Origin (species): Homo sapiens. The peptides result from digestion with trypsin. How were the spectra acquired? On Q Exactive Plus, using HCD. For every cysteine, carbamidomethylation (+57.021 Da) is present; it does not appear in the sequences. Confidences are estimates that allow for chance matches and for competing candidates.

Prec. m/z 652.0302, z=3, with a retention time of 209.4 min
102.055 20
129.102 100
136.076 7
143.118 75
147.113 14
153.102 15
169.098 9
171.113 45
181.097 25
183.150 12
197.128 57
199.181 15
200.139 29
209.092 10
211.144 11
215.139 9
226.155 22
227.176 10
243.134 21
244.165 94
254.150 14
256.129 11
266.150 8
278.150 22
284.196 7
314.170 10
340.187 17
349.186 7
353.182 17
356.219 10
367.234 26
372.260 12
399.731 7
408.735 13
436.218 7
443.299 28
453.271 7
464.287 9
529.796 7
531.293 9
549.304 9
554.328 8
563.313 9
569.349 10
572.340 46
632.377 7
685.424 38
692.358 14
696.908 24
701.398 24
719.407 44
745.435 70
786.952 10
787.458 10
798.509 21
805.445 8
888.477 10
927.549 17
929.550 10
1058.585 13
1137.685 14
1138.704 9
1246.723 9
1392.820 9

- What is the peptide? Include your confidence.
  GLLT[Phospho]PPASPLELLEAKPK
Certainty: 99%

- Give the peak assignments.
  immonium E: 102.055
y1-H2O: 129.102
a2: 143.118
y1: 147.113
b2-H2O: 153.102
internal PA: 169.098
b2: 171.113
internal PL-CO: 183.150
internal LL-CO: 199.181
internal AK: 200.139
internal PL: 211.144
internal LE-CO: 215.139
y2-H2O: 226.155
internal LL: 227.176
internal LE: 243.134
y2: 244.165
internal PAS: 256.129
internal PPA: 266.150
b3: 284.196
internal LEA: 314.170
internal PLE: 340.187
internal PPAS: 353.182
internal LEL: 356.219
b4-H3PO4: 367.234
y3: 372.260
y4: 443.299
internal PLEL: 453.271
y5-H2O: 554.328
y10²⁺: 569.349
y5: 572.340
b7-H3PO4: 632.377
y6: 685.424
y13²⁺: 696.908
b8-H3PO4: 719.407
y14²⁺: 745.435
y15-H3PO4²⁺: 786.952
y15-H3PO4²⁺+i: 787.458
y7: 798.509
y8: 927.549
b10-H3PO4: 929.550
b11-H3PO4: 1058.585
y10: 1137.685
y13: 1392.820

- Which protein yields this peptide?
  Krueppel-like factor 2 (KLF2, Q9Y5W3), residues 241 to 258.